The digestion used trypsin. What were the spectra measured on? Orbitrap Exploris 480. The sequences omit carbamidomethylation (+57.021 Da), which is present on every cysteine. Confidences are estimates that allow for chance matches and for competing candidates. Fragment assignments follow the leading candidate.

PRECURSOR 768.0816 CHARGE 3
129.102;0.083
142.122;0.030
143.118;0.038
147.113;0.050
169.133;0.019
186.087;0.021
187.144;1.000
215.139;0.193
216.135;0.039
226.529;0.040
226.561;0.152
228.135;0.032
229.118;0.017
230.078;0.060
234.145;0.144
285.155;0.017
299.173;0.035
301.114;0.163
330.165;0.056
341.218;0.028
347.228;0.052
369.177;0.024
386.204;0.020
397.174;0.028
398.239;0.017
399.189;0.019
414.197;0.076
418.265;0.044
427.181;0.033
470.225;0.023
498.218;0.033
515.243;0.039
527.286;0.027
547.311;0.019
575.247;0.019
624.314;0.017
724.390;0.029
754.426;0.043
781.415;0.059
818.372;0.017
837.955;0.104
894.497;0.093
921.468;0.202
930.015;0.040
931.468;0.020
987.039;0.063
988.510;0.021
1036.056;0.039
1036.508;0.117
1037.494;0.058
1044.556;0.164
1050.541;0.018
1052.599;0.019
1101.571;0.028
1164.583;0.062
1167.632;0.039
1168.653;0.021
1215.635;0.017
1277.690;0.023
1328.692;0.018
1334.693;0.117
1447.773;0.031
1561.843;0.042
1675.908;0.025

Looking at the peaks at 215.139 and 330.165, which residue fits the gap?
Delta = 115.026; match: aspartate (D) (residue mass 115.027).

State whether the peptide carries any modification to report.
Nope.

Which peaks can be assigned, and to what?
147.113 [y1 +K]; 234.145 [y2 +S]; 347.228 [y3 +I]; 418.265 [y4 +A]; 547.311 [y5 +E]; 921.468 [y8 +PYN]; 1164.583 [y10 +KD]; 1334.693 [y12 +GL]; 1447.773 [y13 +L]; 724.390 [y13^2]; 781.415 [y14^2 +N]; 837.955 [y15^2 +L]; 894.497 [y16^2 +L]; 930.015 [y17^2 +A]; 987.039 [y18^2 +N]; 1044.556 [y19^2 +D]; 215.139 [b2 +TL]; 330.165 [b3 +D]; 515.243 [b5 +NA]; 129.102 [y1-18]; 216.135 [y2-18]; 427.181 [b4-17]; 498.218 [b5-17]; 187.144 [a2]; 186.087 [int. NA]; 228.135 [int. LN]; 229.118 [int. LD]; 230.078 [int. DN]; 285.155 [int. NLG]; 299.173 [int. NAL]; 301.114 [int. DNA]; 341.218 [int. LLN]; 398.239 [int. LNLG]; 414.197 [int. LDNA]; 575.247 [int. PYNEA]

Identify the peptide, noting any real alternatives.
TLDNALLNLGLKDPYNEAISK
Probability: 0.99
Other possibilities: n/a

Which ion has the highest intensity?
The ion observed at m/z 187.144 is a2. It represents the first 2 residues (TL), charge 1+, minus CO.

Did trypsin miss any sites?
Missed cleavages: 1; C-terminal to K12.

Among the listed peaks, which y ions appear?
y1, y2, y3, y4, y5, y8, y10, y12, y13, y14, y15, y16, y17, y18 and y19.

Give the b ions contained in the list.
b2, b3 and b5.